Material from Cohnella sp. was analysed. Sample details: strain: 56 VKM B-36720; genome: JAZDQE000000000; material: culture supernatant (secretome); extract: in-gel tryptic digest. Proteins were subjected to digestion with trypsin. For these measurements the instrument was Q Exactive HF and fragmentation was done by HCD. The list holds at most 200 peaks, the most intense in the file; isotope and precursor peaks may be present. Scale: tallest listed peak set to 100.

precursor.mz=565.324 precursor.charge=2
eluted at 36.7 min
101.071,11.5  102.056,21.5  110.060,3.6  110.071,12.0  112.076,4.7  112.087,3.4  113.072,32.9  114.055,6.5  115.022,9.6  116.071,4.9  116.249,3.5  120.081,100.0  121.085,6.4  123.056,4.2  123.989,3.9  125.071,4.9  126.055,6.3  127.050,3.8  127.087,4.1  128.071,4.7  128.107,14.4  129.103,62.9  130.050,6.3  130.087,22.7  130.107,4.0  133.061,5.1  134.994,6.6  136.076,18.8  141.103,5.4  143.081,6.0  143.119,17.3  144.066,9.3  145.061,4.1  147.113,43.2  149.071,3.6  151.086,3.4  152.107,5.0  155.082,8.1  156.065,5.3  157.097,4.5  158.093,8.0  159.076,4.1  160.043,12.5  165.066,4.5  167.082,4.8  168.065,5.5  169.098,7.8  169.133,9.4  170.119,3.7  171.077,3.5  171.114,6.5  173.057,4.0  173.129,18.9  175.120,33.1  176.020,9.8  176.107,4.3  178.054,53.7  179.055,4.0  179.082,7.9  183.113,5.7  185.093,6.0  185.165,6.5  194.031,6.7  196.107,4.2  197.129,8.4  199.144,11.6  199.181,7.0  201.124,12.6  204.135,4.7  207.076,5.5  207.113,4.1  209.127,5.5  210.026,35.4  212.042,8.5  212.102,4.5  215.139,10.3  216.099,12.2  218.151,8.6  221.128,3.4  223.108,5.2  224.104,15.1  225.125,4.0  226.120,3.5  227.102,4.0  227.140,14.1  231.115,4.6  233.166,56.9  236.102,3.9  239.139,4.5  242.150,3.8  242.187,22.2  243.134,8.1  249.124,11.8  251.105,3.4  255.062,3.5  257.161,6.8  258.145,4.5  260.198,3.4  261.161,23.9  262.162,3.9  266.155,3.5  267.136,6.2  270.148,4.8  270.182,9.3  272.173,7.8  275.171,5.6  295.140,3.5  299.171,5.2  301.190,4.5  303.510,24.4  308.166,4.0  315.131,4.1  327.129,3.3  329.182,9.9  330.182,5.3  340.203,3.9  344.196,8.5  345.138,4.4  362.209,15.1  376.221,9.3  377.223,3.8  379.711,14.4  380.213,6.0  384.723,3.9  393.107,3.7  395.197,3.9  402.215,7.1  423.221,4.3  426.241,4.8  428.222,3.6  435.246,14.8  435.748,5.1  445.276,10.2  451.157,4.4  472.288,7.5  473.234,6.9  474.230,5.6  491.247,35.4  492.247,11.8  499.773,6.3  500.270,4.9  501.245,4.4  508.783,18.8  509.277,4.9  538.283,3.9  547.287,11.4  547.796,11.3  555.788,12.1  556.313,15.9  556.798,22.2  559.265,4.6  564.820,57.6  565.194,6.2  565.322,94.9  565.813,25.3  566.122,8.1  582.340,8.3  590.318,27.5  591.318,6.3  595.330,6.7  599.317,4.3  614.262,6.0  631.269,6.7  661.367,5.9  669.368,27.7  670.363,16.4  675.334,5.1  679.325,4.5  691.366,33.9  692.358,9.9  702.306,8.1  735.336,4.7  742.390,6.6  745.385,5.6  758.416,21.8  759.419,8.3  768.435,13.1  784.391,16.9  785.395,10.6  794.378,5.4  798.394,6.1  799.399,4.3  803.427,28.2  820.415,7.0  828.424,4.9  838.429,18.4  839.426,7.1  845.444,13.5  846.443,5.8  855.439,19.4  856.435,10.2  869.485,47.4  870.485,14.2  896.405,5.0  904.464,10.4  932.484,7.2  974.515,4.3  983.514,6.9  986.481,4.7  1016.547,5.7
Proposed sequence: LFTVSHGIQK
Est. probability: 99%
Alternatives: none
Formula: C52H84N14O14
Theoretical neutral mass: 1128.6291 Da
Explained intensity: 31%
Cleavages seen: 9 of 9
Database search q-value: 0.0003
Order not fixed by the main ion series: none
Matched peaks: 101.07 -> imm(Q), 110.07 -> imm(H), 120.08 -> imm(F), 121.09 -> imm(F) isotope, 129.10 -> y1-H2O, 130.09 -> y1-NH3, 130.11 -> y1-H2O isotope, 147.11 -> y1, 233.17 -> a2, 257.16 -> y2-H2O, 258.15 -> y2-NH3, 261.16 -> b2, 262.16 -> b2 isotope, 275.17 -> y2, 299.17 -> internal-GIQ, 344.20 -> b3-H2O, 362.21 -> b3, 384.72 -> y7^2, 426.24 -> y8-H2O^2, 435.25 -> y8^2, 435.75 -> y8^2 isotope, 445.28 -> y4, 499.77 -> y9-H2O^2, 500.27 -> y9-H2O^2 isotope, 508.78 -> y9^2, 556.31 -> parent-H2O^2, 565.32 -> parent^2, 582.34 -> y5, 669.37 -> y6, 742.39 -> b7, 768.44 -> y7, 869.49 -> y8, 870.49 -> y8 isotope, 1016.55 -> y9